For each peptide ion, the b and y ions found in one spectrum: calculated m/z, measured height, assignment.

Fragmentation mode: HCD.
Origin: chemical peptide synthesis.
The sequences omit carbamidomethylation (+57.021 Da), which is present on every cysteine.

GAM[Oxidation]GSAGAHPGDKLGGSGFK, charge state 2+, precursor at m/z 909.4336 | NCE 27
552.278	182	y6+
664.341	91	y14++
699.860	91	y15++
756.309	545	b9+
771.887	91	y17++
793.457	272	y8+
836.381	91	b19++
845.404	363	y18++
1025.411	182	b12+
1062.558	999	y11+
1199.617	272	y12+
1327.675	182	y14+

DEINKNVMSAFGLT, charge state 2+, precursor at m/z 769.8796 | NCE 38
120.066	230	y1+
233.150	320	y2+
245.077	999	b2+
290.171	30	y3+
358.161	220	b3+
407.209	70	b7++
437.239	60	y4+
472.204	120	b4+
472.729	50	b8++
516.245	80	b9++
600.299	150	b5+
710.350	20	b13++
714.342	320	b6+
726.349	20	y7+
813.410	420	b7+
944.451	90	b8+
1031.483	50	b9+
1102.520	150	b10+
1306.610	20	b12+

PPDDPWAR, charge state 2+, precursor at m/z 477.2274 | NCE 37
175.119	110	y1+
195.113	10	b2+
246.156	20	y2+
310.140	20	b3+
425.167	90	b4+
428.701	70	y7++
432.235	20	y3+
529.288	999	y4+
644.315	120	y5+
759.342	120	y6+
856.395	200	y7+

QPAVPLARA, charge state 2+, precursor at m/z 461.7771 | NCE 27
264.169	130	y5++
317.193	20	y3+
397.748	10	y8++
417.253	50	b8++
430.277	20	y4+
527.330	999	y5+
626.398	30	y6+
697.436	150	y7+

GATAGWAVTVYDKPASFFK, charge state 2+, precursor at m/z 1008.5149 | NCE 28
147.113	110	y1+
294.181	100	y2+
441.250	90	y3+
544.251	200	b6+
615.289	330	b7+
696.372	539	y6+
714.357	210	b8+
815.405	170	b9+
824.466	400	y7+
829.932	270	y14++
858.443	230	y15++
939.493	180	y8+
944.486	220	y17++
1102.557	579	y9+
1192.563	130	b12+
1201.625	340	y10+
1302.673	999	y11+
1401.741	639	y12+
1472.778	470	y13+
1715.879	160	y15+

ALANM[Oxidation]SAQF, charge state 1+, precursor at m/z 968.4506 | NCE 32
166.086	48	y1+
185.128	967	b2+
256.166	507	b3+
294.145	602	y2+
365.182	143	y3+
370.208	793	b4+
452.214	190	y4+
517.244	999	b5+
599.249	174	y5+
604.276	412	b6+
675.313	491	b7+
713.292	143	y6+
784.329	48	y7+
803.372	143	b8+

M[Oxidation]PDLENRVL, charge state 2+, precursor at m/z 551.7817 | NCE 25
132.102	276	y1+
231.170	170	y2+
245.095	446	b2+
360.122	319	b3+
387.271	170	y3+
436.700	255	b7++
473.206	213	b4+
478.264	595	y8++
486.234	999	b8++
501.314	701	y4+
602.249	149	b5+
630.357	744	y5+
743.441	659	y6+
858.468	999	y7+
955.521	617	y8+

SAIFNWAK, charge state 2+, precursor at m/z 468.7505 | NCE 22
147.113	40	y1+
159.076	410	b2+
218.150	30	y2+
272.160	200	b3+
389.716	659	y6++
404.229	30	y3+
419.229	20	b4+
425.235	30	y7++
518.272	200	y4+
665.341	999	y5+
778.425	739	y6+
849.462	40	y7+

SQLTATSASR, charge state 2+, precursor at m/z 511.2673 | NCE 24
175.119	10	y1+
216.098	999	b2+
262.151	20	y2+
329.182	250	b3+
333.188	30	y3+
403.722	30	y8++
420.220	90	y4+
430.230	80	b4+
467.751	20	y9++
501.267	30	b5+
521.268	250	y5+
592.305	340	y6+
602.314	10	b6+
693.353	719	y7+
806.437	769	y8+

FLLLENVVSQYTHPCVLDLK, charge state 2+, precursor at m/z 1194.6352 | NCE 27
147.113	110	y1+
260.197	430	y2+
261.160	210	b2+
374.244	330	b3+
488.308	140	y4+
616.370	100	b5+
829.482	529	b7+
844.460	999	y7+
886.954	210	y15++
928.550	180	b8+
951.475	200	y16++
981.519	300	y8+
1008.017	210	y17++
1015.582	120	b9+
1064.559	420	y18++
1065.040	220	b18++
1082.566	250	y9+
1245.630	370	y10+
1306.704	120	b11+
1373.688	200	y11+
1460.720	799	y12+
1544.811	280	b13+
1559.789	649	y13+
1658.857	190	y14+
1772.900	180	y15+

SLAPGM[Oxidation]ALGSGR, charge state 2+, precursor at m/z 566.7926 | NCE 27
201.123	210	b2+
272.160	80	b3+
376.194	40	y4+
431.216	999	y9++
466.735	360	y10++
489.278	20	y5+
560.315	30	y6+
764.372	30	y8+
861.425	180	y9+
932.462	30	y10+

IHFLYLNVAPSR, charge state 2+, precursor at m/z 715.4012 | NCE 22
175.119	70	y1+
251.150	849	b2+
359.204	370	y3+
398.219	450	b3+
430.241	300	y4+
511.303	220	b4+
529.309	70	y5+
643.352	170	y6+
658.859	410	y11++
674.366	150	b5+
756.436	240	y7+
787.450	150	b6+
919.500	340	y8+
1000.561	220	b8+
1032.584	370	y9+
1071.599	260	b9+
1179.652	999	y10+

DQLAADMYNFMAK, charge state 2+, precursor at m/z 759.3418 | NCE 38
147.113	110	y1+
218.150	100	y2+
244.093	999	b2+
349.190	120	y3+
357.177	180	b3+
428.214	30	b4+
496.259	130	y4+
610.302	80	y5+
773.365	50	y6+
904.406	60	y7+
1019.432	40	y8+
1090.470	70	y9+
1161.507	60	y10+